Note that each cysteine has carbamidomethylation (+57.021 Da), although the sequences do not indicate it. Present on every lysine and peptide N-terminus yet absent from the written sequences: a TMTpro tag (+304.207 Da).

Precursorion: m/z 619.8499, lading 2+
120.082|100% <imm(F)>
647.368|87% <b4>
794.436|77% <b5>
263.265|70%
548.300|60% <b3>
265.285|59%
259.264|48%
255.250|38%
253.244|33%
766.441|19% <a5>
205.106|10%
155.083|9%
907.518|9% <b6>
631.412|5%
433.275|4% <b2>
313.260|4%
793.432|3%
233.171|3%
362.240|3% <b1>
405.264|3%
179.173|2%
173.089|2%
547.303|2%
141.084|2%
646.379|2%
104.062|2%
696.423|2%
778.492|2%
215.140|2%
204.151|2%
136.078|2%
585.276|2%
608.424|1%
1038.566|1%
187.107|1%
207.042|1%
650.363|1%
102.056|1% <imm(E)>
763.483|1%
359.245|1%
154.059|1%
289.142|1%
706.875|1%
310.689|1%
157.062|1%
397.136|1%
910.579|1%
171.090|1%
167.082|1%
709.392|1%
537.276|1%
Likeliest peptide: GADVFLEAL, 90%
PTMs: only the fixed ones
Formula: C51[13C]7H92N10[15N]2O17
Theoretical neutral mass: 1237.6879 Da
Intensity explained: 52%
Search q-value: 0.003

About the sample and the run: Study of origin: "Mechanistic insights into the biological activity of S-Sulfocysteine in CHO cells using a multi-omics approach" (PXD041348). Biological source: Cricetulus griseus. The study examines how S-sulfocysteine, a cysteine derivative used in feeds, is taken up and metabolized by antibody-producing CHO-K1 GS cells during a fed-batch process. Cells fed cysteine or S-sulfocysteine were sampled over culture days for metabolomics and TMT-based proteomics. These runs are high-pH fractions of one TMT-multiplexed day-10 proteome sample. Experimental condition: run type: fraction series; strain: CHO-K1 GS; material: cells; extract: tryptic peptides, high pH reversed-phase fraction; fraction: fraction 2. Enzymatic digestion was performed using trypsin. Spectrometer: timsTOF Pro.